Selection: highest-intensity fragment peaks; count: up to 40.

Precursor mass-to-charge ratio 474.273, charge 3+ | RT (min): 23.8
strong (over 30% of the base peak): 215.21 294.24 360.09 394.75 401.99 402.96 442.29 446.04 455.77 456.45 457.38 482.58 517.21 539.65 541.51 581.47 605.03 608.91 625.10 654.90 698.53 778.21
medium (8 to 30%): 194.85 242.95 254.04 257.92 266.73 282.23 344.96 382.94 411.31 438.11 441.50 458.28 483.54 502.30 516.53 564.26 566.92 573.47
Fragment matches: y8 2+ = 482.58, y9 2+ = 539.65, b10 2+ = 581.47, b2 = 215.21, y4 = 502.30
Rank 1: ITKDGKEFEILK - confident, 98%
Elemental formula: C65H109N15O20; Calculated monoisotopic mass: 1419.7973 Da; Explained intensity: 18%; From protein: Exopolysaccharide biosynthesis polyprenyl glycosylphosphotransferase (C8U37_106172, A0A2T5IMJ7); Location: 295-306; Taxon: Trichococcus patagoniensis; Measured neutral mass: 1419.797 Da; Order not shown by the fragments: I1-T2, G5-F8, E9-I10, L11-K12

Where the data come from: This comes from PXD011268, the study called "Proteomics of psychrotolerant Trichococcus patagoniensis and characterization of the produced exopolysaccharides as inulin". The specimen is from Trichococcus patagoniensis. The protein sample was treated with trypsin for digestion. Fragmentation by CID; spectra measured on LTQ Orbitrap. Low-resolution MS/MS; allow 0.5 m/z on fragment masses.